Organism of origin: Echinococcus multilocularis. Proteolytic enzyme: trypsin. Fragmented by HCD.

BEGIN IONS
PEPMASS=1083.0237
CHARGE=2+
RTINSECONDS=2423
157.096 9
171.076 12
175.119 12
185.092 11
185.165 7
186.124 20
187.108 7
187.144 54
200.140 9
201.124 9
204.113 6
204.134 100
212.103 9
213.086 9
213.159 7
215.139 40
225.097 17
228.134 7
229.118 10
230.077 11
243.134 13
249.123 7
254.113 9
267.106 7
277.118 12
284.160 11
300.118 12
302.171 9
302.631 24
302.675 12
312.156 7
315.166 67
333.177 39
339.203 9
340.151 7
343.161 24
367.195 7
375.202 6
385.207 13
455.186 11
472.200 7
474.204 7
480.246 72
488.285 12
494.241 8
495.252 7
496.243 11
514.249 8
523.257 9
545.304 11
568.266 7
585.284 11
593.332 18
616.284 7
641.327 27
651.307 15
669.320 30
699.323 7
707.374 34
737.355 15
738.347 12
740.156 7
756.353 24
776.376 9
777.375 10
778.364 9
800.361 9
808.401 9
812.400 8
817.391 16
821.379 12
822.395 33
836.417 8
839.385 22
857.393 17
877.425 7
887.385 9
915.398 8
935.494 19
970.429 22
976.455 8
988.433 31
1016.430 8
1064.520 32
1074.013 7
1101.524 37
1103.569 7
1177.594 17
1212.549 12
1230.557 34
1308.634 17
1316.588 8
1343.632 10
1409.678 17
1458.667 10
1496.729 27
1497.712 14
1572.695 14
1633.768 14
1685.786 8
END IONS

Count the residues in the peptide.
19 residues in total.

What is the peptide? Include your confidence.
TLSTEHSTMIEIDNLFEGK
Probability correct: 0.99
Could also be: none close

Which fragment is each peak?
[(186.124, "y2-H2O"), (187.108, "y2-NH3"), (187.144, "a2"), (200.140, "internal-NL-CO"), (201.124, "internal-LS"), (204.134, "y2"), (215.139, "b2"), (225.097, "internal-HS"), (228.134, "internal-NL"), (229.118, "internal-ID"), (230.077, "internal-DN"), (243.134, "internal-IE"), (249.123, "internal-FE-CO"), (267.106, "internal-EH"), (277.118, "internal-FE"), (284.160, "b3-H2O"), (302.171, "b3"), (315.166, "y3-H2O"), (333.177, "y3"), (343.161, "internal-IDN"), (375.202, "internal-NLF"), (385.207, "b4-H2O"), (455.186, "internal-STEH"), (472.200, "internal-EIDN"), (480.246, "y4"), (514.249, "b5-H2O"), (593.332, "y5"), (651.307, "b6-H2O"), (669.320, "b6"), (707.374, "y6"), (738.347, "b7-H2O"), (756.353, "b7"), (778.364, "b14-NH3²⁺"), (808.401, "y14-H2O²⁺"), (817.391, "y14²⁺"), (822.395, "y7"), (839.385, "b8-H2O"), (857.393, "b8"), (935.494, "y8"), (970.429, "b9-H2O"), (988.433, "b9"), (1064.520, "y9"), (1074.013, "precursor-H2O²⁺"), (1101.524, "b10"), (1177.594, "y10"), (1212.549, "b11-H2O"), (1230.557, "b11"), (1308.634, "y11"), (1343.632, "b12"), (1409.678, "y12"), (1458.667, "b13"), (1496.729, "y13"), (1572.695, "b14"), (1633.768, "y14"), (1685.786, "b15")]